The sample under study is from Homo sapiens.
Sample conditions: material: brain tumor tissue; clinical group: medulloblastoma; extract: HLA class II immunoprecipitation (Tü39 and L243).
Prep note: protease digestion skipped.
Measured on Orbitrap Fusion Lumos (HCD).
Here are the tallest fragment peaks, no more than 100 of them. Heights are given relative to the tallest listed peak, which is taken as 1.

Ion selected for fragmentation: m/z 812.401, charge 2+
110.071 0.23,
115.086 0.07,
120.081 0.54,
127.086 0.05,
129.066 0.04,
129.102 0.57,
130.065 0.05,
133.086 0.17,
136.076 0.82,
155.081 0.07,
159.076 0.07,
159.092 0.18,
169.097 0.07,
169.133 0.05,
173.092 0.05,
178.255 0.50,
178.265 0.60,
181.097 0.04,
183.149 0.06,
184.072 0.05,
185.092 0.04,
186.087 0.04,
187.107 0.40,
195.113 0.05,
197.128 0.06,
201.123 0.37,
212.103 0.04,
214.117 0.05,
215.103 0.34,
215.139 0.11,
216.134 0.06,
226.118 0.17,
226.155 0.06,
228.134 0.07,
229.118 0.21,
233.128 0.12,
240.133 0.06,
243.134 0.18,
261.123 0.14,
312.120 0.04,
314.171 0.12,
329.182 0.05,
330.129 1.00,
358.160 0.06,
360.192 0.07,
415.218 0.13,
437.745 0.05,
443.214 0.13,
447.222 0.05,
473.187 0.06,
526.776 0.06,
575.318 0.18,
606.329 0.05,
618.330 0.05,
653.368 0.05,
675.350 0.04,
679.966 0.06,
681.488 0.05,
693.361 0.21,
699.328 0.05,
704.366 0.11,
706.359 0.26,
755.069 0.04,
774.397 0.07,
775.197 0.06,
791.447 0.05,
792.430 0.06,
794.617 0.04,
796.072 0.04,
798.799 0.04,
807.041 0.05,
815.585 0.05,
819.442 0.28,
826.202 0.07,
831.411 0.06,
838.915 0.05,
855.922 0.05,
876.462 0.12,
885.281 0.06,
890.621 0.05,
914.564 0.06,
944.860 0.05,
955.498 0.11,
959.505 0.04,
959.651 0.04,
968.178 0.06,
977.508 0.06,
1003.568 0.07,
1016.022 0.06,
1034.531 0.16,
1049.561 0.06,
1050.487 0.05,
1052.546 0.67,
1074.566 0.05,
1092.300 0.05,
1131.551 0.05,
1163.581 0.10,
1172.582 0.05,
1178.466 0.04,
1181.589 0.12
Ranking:
- DVDIEPYVSKMLGTG | very strong
Modifications: none | Theoretical neutral mass: 1622.7862 Da | Bonds covered: 8 of 14 | Order not fixed by the main ion series: D1-V2, K10-G15
Fragment annotation:
* 606.33 = y6
* 693.36 = y7
* 792.43 = y8
* 955.50 = y9
* 1052.55 = y10
* 526.78 = y10 2+
* 1181.59 = y11
* 215.10 = b2
* 330.13 = b3
* 443.21 = b4
* 159.08 = y2-H2O
* 329.18 = y4-H2O
* 675.35 = y7-H2O
* 1034.53 = y10-H2O
* 1163.58 = y11-H2O
* 312.12 = b3-H2O
* 187.11 = a2
* 415.22 = a4
* 358.16 = internal-DIE
* 360.19 = internal-PYV
* 447.22 = internal-PYVS
* 575.32 = internal-PYVSK
* 706.36 = internal-PYVSKM
* 136.08 = imm. Y